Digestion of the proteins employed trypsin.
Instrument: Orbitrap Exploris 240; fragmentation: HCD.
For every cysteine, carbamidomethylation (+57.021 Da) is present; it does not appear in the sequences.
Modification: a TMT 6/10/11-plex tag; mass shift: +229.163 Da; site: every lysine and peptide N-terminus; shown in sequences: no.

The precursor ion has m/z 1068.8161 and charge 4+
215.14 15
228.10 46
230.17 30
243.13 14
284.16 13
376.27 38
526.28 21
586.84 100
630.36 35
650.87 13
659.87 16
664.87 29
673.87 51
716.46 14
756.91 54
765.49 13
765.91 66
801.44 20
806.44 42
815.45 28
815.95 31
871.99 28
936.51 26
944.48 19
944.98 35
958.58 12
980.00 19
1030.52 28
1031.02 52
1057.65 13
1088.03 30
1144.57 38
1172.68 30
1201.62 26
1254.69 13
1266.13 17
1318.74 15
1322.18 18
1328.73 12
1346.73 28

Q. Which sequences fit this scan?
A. KEIEVDSSPSVLEILDTAGTEQFASMRDLYIK
Confidence: 99%

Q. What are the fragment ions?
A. {"215.14": "int EI-28", "230.17": "intact tag", "243.13": "int EI", "284.16": "int PSV", "376.27": "y1", "526.28": "int PSVLE", "586.84": "b6^2", "630.36": "b7^2", "664.87": "b8-18^2", "673.87": "b8^2", "716.46": "b2", "756.91": "b10-18^2", "765.49": "y4", "765.91": "b10^2", "806.44": "b11-18^2", "815.45": "b11^2", "815.95": "b11^2 isotope", "871.99": "b12^2", "936.51": "b13^2", "944.48": "y14^2", "944.98": "y14^2 isotope", "958.58": "b4", "980.00": "y15^2", "1030.52": "y16^2", "1031.02": "y16^2 isotope", "1057.65": "b5", "1088.03": "y17^2", "1144.57": "y18^2", "1172.68": "b6", "1254.69": "y8", "1318.74": "a8", "1322.18": "y21^2", "1328.73": "b8-18", "1346.73": "b8"}

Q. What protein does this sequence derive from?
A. Ras-related protein Rap-2a (Rap2a, Q80ZJ1), residues 42 to 73; it is shared, with other genes numbering 2.